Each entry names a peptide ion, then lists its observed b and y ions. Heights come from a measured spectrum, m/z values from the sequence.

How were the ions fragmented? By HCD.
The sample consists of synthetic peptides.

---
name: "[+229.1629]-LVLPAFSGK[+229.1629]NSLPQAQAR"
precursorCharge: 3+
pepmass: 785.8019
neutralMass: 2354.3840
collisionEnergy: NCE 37
mz: [175.119, 246.156, 343.254, 374.215, 442.323, 445.252, 555.407, 573.310, 670.363, 686.442, 699.904, 723.497, 783.447, 786.979, 816.955, 843.521, 852.473, 901.000, 956.077, 957.542, 984.522, 991.596, 1007.076, 1055.625, 1091.143, 1800.992]
intensity: [29, 6, 78, 4, 96, 6, 78, 4, 47, 10, 12, 12, 8, 29, 10, 35, 6, 100, 4, 33, 12, 6, 22, 4, 6, 2]
ion: ["y1", "y2", "b1", "y3", "b2", "y4", "b3", "y5", "y6", "b9(2+)", "y11(2+)", "b5", "y7", "b11(2+)", "y13(2+)", "b12(2+)", "y14(2+)", "y15(2+)", "b14(2+)", "y16(2+)", "y9", "b15(2+)", "y17(2+)", "b16(2+)", "b17(2+)", "y15"]

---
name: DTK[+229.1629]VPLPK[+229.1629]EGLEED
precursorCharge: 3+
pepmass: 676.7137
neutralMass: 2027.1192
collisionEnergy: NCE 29
mz: [134.045, 217.082, 263.087, 287.674, 337.208, 385.734, 392.130, 442.276, 573.298, 574.340, 669.431, 673.408, 678.366, 691.278, 733.953, 762.464, 819.006, 883.545, 1048.536, 1145.589, 1258.673, 1355.726]
intensity: [14, 9, 9, 6, 9, 46, 6, 29, 46, 100, 31, 94, 57, 6, 17, 11, 20, 51, 9, 71, 6, 17]
ion: ["y1", "b2", "y2", "b3(2+)", "b4(2+)", "b5(2+)", "y3", "b6(2+)", "y8(2+)", "b3", "b8(2+)", "b4", "y10(2+)", "y6", "b9(2+)", "b10(2+)", "b11(2+)", "b6", "y7", "y8", "y9", "y10"]

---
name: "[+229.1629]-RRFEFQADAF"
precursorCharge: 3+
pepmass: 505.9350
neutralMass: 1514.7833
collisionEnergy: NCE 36
mz: [166.086, 237.123, 271.690, 345.224, 386.271, 409.745, 483.280, 547.309, 582.827, 640.341, 675.859]
intensity: [57, 7, 1, 1, 2, 12, 11, 26, 15, 100, 4]
ion: ["y1", "y2", "b2(2+)", "b3(2+)", "b1", "b4(2+)", "b5(2+)", "b6(2+)", "b7(2+)", "b8(2+)", "b9(2+)"]

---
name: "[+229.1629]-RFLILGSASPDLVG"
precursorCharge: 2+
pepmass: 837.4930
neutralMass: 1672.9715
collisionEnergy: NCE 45
mz: [175.108, 386.271, 508.826, 533.340, 544.345, 587.861, 646.424, 693.901, 759.508, 872.592, 929.613, 1016.645, 1087.682, 1174.715, 1386.794]
intensity: [14, 38, 100, 13, 41, 25, 31, 29, 28, 16, 19, 24, 12, 13, 28]
ion: ["y2", "b1", "b7(2+)", "b2", "b8(2+)", "b9(2+)", "b3", "b11(2+)", "b4", "b5", "b6", "b7", "b8", "b9", "b11"]

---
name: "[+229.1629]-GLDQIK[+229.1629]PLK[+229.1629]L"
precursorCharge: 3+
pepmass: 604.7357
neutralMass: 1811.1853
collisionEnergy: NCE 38
mz: [287.192, 350.252, 400.276, 489.360, 515.303, 528.881, 557.355, 585.423, 602.444, 605.882, 643.361, 649.452, 662.424, 699.497, 706.966, 756.445, 763.508, 1056.755, 1113.703]
intensity: [13, 1, 12, 19, 100, 24, 88, 12, 7, 3, 25, 76, 10, 84, 10, 15, 11, 5, 4]
ion: ["b1", "y4(2+)", "b2", "y2", "b3", "y5(2+)", "b6(2+)", "y6(2+)", "y3", "b7(2+)", "b4", "y7(2+)", "b8(2+)", "y4", "y8(2+)", "b5", "y9(2+)", "y5", "b6"]

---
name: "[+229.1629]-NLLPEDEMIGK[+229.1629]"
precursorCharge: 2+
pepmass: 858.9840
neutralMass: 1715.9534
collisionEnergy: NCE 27
mz: [344.213, 376.276, 433.297, 457.297, 570.381, 806.464, 911.504, 1147.587, 1260.671]
intensity: [18, 9, 27, 45, 100, 18, 18, 73, 9]
ion: ["b1", "y1", "y2", "b2", "b3", "y5", "b6", "y8", "y9"]

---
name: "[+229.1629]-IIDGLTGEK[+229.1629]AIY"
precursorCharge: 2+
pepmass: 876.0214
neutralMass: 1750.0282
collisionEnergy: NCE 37
mz: [343.254, 456.338, 571.365, 628.387, 693.424, 723.460, 728.942, 741.471, 785.484, 842.518, 852.503, 899.540, 909.524, 1010.572, 1028.583, 1123.656, 1180.677, 1295.704, 1385.840, 1408.788]
intensity: [72, 31, 100, 24, 46, 25, 50, 26, 29, 15, 7, 9, 22, 24, 23, 6, 46, 19, 3, 20]
ion: ["b1", "b2", "b3", "b4", "b9(2+)", "y4", "b10(2+)", "b5", "b11(2+)", "b6", "y5", "b7", "y6", "y7", "b8", "y8", "y9", "y10", "b9", "y11"]

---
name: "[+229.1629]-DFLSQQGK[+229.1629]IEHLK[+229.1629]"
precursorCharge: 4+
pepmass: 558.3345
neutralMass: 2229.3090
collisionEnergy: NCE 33
mz: [245.184, 313.713, 345.197, 376.276, 378.234, 409.273, 428.280, 434.776, 470.966, 489.360, 492.266, 513.652, 580.357, 581.326, 605.350, 613.405, 619.021, 626.419, 641.916, 681.893, 692.382, 705.945, 738.435, 755.461, 769.975, 802.956, 813.491, 820.440, 868.545, 871.486, 948.499, 1005.520]
intensity: [1, 47, 25, 100, 5, 1, 7, 4, 2, 94, 71, 2, 3, 26, 63, 8, 4, 41, 55, 33, 44, 25, 15, 14, 5, 28, 5, 12, 5, 3, 1, 1]
ion: ["y2(2+)", "y3(2+)", "b1", "y1", "y4(2+)", "y6(3+)", "y7(3+)", "y5(2+)", "y8(3+)", "y2", "b2", "y9(3+)", "y11(3+)", "b11(3+)", "b3", "y6(2+)", "b12(3+)", "y3", "y7(2+)", "b8(2+)", "b4", "y8(2+)", "b9(2+)", "y4", "y9(2+)", "b10(2+)", "y10(2+)", "b5", "y5", "b11(2+)", "b6", "b7"]

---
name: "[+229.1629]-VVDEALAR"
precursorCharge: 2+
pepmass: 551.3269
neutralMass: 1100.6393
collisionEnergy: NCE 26
mz: [175.119, 246.156, 329.239, 428.307, 430.277, 543.334, 559.320, 672.377, 674.347, 743.414, 773.415, 856.498, 927.535]
intensity: [55, 4, 28, 8, 38, 100, 100, 38, 10, 35, 33, 31, 35]
ion: ["y1", "y2", "b1", "b2", "y4", "b3", "y5", "b4", "y6", "b5", "y7", "b6", "b7"]

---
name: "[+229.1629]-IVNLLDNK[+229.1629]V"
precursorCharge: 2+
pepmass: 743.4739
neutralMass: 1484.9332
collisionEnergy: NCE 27
mz: [343.254, 442.323, 475.344, 556.366, 589.387, 669.450, 684.934, 704.414, 782.534, 817.498, 897.561, 930.582, 1044.625, 1143.693]
intensity: [72, 47, 8, 19, 100, 28, 62, 30, 20, 23, 70, 10, 24, 36]
ion: ["b1", "b2", "y2", "b3", "y3", "b4", "b8(2+)", "y4", "b5", "y5", "b6", "y6", "y7", "y8"]

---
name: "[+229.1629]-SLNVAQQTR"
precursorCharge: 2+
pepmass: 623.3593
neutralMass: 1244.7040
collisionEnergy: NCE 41
mz: [175.119, 276.167, 317.202, 430.286, 544.329, 603.321, 643.398, 702.389, 714.435, 816.432, 842.493, 929.516, 970.552]
intensity: [69, 14, 40, 25, 100, 20, 87, 16, 70, 31, 30, 33, 7]
ion: ["y1", "y2", "b1", "b2", "b3", "y5", "b4", "y6", "b5", "y7", "b6", "y8", "b7"]

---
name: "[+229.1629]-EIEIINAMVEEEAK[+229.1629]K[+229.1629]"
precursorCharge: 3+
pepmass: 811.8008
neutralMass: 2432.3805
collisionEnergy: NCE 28
mz: [359.213, 376.276, 402.789, 467.310, 472.297, 531.832, 596.353, 601.339, 645.887, 711.407, 714.424, 733.534, 746.926, 803.947, 827.508, 860.489, 917.031, 933.613, 981.553, 1012.588, 1029.563, 1038.095, 1062.656, 1143.628, 1191.698, 1371.739]
intensity: [69, 73, 86, 63, 42, 100, 41, 59, 39, 22, 58, 23, 24, 87, 51, 54, 41, 19, 37, 24, 33, 45, 13, 14, 22, 11]
ion: ["b1", "y1", "y3(2+)", "y4(2+)", "b2", "y5(2+)", "y6(2+)", "b3", "y7(2+)", "y8(2+)", "b4", "y2", "y9(2+)", "y10(2+)", "b5", "y11(2+)", "y12(2+)", "y4", "y13(2+)", "b7", "b14(2+)", "y14(2+)", "y5", "b8", "y6", "b10"]

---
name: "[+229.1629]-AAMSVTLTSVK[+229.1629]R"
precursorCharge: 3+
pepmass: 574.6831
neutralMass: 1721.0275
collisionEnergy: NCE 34
mz: [175.119, 266.692, 301.207, 316.226, 359.742, 372.244, 410.266, 466.808, 503.285, 517.332, 590.317, 610.382, 675.902, 689.385, 711.421, 718.477, 774.465, 790.433, 819.525, 903.517, 932.609, 1033.657, 1219.757]
intensity: [100, 8, 46, 11, 12, 31, 19, 10, 60, 20, 68, 30, 46, 64, 87, 12, 82, 63, 36, 14, 15, 16, 7]
ion: ["y1", "y2(2+)", "b1", "y3(2+)", "y4(2+)", "b2", "y5(2+)", "y6(2+)", "b3", "y7(2+)", "b4", "y9(2+)", "y10(2+)", "b5", "y11(2+)", "y4", "b11(2+)", "b6", "y5", "b7", "y6", "y7", "y9"]